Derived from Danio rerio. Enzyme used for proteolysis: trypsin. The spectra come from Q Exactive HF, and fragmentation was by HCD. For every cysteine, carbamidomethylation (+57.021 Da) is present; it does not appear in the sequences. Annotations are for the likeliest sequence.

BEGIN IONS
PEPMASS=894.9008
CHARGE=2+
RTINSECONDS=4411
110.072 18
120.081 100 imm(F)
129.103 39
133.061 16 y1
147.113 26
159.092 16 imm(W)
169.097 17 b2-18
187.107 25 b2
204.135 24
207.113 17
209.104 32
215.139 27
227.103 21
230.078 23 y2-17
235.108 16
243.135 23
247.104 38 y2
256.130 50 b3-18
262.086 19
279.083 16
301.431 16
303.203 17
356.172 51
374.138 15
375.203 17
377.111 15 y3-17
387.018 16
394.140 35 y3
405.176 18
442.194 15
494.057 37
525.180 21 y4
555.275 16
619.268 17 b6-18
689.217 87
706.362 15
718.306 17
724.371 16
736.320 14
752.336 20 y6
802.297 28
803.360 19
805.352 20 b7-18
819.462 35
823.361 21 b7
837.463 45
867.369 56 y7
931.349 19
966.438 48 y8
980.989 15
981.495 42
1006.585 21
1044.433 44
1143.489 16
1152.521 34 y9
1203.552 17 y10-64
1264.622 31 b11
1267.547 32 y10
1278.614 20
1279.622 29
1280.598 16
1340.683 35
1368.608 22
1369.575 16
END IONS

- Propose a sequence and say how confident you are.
  VSSFTDWVDKVMM[Oxidation]NN
Probability correct: 98%